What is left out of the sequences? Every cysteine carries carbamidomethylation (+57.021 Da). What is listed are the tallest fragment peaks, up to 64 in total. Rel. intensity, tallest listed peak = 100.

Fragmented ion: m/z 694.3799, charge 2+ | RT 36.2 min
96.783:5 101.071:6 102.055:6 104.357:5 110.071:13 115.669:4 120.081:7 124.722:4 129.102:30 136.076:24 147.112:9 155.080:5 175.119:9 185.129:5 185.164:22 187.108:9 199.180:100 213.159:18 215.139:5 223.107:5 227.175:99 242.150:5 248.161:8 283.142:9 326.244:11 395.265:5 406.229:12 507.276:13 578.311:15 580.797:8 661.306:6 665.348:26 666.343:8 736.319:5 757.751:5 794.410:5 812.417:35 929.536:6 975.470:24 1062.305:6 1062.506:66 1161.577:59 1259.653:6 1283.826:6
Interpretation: ILVSYFSATGTTK (very strong)
Formula: C64H102N14O20
Monoisotopic mass: 1386.7395 Da
Intensity explained: 81%
Bond coverage: 10 of 12
Measured neutral mass: 1386.745 Da
Order taken from the database: G10-T11
Peak labels: 120.081 [F immonium]; 129.102 [y1-H2O]; 136.076 [Y immonium]; 147.112 [y1]; 185.164 [int LV-CO]; 187.108 [int VS]; 199.180 [a2]; 213.159 [int LV]; 227.175 [b2]; 248.161 [y2]; 326.244 [b3]; 395.265 [b4-H2O]; 406.229 [y4]; 507.276 [y5]; 578.311 [y6]; 665.348 [y7]; 794.410 [y8-H2O]; 812.417 [y8]; 975.470 [y9]; 1062.506 [y10]; 1161.577 [y11]

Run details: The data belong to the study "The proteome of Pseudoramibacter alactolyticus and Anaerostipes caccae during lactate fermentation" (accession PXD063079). Species in the dataset: Anaerostipes caccae and Pseudoramibacter alactolyticus. Conditions of this sample: material: cells; time: mid-exponential phase. The protease used was trypsin. Note that the data were acquired on Q Exactive with HCD fragmentation.